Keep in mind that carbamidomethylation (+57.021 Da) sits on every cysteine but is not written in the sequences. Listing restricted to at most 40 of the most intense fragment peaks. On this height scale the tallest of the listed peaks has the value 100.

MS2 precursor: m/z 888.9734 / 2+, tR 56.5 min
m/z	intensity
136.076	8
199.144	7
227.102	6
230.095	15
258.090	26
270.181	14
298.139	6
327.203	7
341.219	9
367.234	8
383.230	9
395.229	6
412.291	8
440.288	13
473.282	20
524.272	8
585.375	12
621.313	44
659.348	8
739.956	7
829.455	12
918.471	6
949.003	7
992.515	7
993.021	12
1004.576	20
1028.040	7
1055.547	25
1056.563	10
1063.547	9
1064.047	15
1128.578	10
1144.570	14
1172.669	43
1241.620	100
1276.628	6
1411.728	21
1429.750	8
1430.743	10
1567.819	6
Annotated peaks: Imm-Y 136.076 | y9 1004.576 | y11 1172.669 | y13-H2O 1411.728 | y13 1429.750 | y13 13C 1430.743
Possible sequences:
* FSLPCPAPLAAYQTLK (tentative, 60%)

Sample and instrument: Proteolytic enzyme: trypsin. Peptides were fragmented with HCD and the spectra were recorded on Q Exactive HF.